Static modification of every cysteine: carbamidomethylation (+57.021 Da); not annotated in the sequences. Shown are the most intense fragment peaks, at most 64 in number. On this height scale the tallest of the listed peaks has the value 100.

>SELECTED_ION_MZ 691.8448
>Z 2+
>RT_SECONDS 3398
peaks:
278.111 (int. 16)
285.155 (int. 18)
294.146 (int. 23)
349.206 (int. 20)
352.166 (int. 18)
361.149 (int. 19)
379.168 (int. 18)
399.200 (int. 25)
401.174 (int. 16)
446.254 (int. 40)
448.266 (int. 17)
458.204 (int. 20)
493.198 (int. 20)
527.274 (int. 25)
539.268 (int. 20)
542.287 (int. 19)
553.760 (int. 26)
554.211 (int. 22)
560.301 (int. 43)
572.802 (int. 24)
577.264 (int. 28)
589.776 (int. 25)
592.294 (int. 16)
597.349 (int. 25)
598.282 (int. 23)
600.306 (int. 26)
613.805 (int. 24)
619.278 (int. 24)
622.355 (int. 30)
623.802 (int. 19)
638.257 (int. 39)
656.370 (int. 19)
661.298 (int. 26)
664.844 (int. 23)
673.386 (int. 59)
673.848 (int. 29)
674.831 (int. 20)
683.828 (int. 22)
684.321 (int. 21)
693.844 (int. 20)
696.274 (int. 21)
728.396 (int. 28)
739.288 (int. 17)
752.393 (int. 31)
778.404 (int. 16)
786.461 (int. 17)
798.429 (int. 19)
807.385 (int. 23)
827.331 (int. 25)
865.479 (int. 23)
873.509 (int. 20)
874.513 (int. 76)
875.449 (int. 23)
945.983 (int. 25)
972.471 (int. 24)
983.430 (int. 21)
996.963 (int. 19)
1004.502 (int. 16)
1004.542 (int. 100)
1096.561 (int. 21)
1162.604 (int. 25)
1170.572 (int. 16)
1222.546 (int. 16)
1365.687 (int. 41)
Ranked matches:
  GYGTMSILNPTTK [90%]
Formula: C60H99N15O20S
Intensity explained: 27%
Bonds covered: 9 of 12
Protein's organism: Flavobacterium johnsoniae
Observed mass: 1381.675 Da
Order taken from the database: G1-Y2, T11-K13
Assigned peaks: b3 at 278.11 | y3 at 349.21 | b4-18 at 361.15 | b4 at 379.17 | y4 at 446.25 | y5-18 at 542.29 | y5 at 560.30 | y11-18^2+ at 572.80 | y6-17 at 656.37 | y6 at 673.39 | y7 at 786.46 | y8 at 873.51 | y9 at 1004.54 | y11 at 1162.60

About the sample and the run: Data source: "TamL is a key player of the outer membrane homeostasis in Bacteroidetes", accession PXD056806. The sample originates from Flavobacterium johnsoniae. Sample conditions: medium: CYE medium. The peptides come from proteins digested with trypsin. Spectra from timsTOF Pro.